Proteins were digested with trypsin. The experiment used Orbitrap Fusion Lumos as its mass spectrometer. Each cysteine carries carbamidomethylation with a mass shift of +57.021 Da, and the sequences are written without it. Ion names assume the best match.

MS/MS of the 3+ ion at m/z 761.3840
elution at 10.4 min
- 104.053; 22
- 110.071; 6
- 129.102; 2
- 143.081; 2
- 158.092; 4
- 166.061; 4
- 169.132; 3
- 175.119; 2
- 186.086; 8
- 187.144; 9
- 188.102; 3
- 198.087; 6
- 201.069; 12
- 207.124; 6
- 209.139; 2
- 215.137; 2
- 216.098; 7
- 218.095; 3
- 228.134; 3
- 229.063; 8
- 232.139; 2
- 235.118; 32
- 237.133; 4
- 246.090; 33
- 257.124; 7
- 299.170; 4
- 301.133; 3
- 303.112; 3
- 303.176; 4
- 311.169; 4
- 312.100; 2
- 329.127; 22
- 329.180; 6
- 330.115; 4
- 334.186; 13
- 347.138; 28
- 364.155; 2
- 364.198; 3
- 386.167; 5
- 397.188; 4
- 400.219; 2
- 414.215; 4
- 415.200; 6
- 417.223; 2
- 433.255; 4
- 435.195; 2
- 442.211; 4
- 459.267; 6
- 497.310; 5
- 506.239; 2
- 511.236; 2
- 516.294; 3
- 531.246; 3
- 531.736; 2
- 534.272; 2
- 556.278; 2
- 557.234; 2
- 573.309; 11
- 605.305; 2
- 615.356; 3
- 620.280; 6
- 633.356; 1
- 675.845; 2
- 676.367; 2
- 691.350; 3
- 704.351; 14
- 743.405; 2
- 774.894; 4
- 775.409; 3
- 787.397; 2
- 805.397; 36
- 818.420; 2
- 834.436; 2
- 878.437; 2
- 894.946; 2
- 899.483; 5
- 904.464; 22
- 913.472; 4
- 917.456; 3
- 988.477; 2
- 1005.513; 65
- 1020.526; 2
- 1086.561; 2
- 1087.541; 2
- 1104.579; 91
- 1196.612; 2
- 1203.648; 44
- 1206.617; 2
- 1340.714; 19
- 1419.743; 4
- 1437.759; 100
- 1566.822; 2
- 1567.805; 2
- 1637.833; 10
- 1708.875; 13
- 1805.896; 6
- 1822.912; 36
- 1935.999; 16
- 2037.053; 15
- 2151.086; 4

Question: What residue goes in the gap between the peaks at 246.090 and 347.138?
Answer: Here the gap is 101.048, a match for threonine (T) with its residue mass of 101.048.

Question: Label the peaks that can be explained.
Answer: 175.119 -> y1 | 232.139 -> y2 | 303.176 -> y3 | 459.267 -> y5 | 573.309 -> y6 | 704.351 -> y7 | 805.397 -> y8 | 904.464 -> y9 | 1005.513 -> y10 | 1104.579 -> y11 | 1203.648 -> y12 | 1340.714 -> y13 | 1437.759 -> y14 | 1637.833 -> y16 | 1708.875 -> y17 | 1822.912 -> y18 | 1935.999 -> y19 | 2037.053 -> y20 | 2151.086 -> y21 | 246.090 -> b2 | 347.138 -> b3 | 158.092 -> y1-NH3 | 556.278 -> y6-NH3 | 988.477 -> y10-NH3 | 1086.561 -> y11-H2O | 1419.743 -> y14-H2O | 774.894 -> y15-H2O^2 | 229.063 -> b2-NH3 | 329.127 -> b3-H2O | 330.115 -> b3-NH3 | 442.211 -> b4-H2O | 557.234 -> b5-NH3 | 531.246 -> b10-H2O^2 | 531.736 -> b10-NH3^2 | 218.095 -> a2 | 143.081 -> int. AA | 186.086 -> int. NA | 187.144 -> int. TI-CO | 188.102 -> int. NT-CO | 198.087 -> int. NT-H2O | 207.124 -> int. PH-CO | 209.139 -> int. HV-CO | 215.137 -> int. TI | 216.098 -> int. NT | 228.134 -> int. IN | 235.118 -> int. PH | 237.133 -> int. HV | 257.124 -> int. NAA | 299.170 -> int. INA | 303.112 -> int. MNG | 311.169 -> int. NTI-H2O | 329.180 -> int. NTI | 334.186 -> int. PHV | 386.167 -> int. NAAE | 400.219 -> int. TINA | 433.255 -> int. PHVV | 435.195 -> int. AEPH | 104.053 -> imm(M) | 110.071 -> imm(H)

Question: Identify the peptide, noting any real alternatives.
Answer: MNTINAAEPHVVTVTMNGVAGR, almost certain